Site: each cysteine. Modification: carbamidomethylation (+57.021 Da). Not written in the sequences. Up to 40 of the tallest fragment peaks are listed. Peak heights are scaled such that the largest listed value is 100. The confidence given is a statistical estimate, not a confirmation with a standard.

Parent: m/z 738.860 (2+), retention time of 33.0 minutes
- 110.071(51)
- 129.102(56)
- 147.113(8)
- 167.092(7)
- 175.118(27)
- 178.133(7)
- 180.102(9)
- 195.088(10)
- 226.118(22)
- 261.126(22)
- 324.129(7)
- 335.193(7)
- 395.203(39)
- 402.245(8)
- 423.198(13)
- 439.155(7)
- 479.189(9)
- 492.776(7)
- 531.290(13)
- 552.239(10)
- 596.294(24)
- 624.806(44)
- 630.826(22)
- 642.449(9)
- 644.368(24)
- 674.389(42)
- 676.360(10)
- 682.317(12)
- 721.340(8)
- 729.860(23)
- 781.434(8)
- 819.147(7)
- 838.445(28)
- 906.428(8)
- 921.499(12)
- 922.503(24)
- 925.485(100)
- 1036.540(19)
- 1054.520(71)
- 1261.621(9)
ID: LDGHESGHIENIR
Posterior probability: 99%
Molecular formula: C61H97N21O22
Monoisotopic mass: 1475.7117 Da
Matched intensity: 62%
Bonds covered: 11 of 12
Source protein: PH-4 (MEDL_52365, A0A8S3U984)
Residues: 50-62
Precursor neutral mass: 1475.705 Da
Residues whose order the peaks leave open: N11-I12
Ion assignments:
imm H	110.07
int. GH-CO	167.09
y1	175.12
int. GH	195.09
int. GHE	324.13
a4	395.20
y3	402.25
b4	423.20
int. DGHE	439.16
y4	531.29
b5	552.24
y10^2+	596.29
y11^2+	624.81
y5	644.37
y12^2+	682.32
p-H2O^2+	729.86
y6	781.43
y7	838.45
y8	925.49
y9	1054.52

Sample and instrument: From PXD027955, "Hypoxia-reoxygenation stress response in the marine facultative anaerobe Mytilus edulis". The sample comes from Mytilus edulis. Recorded for this sample: material: digestive gland mitochondria; extract: phosphoprotein enrichment; treatment: normoxic control. The proteins were cleaved with trypsin. The measurements were made on Q Exactive.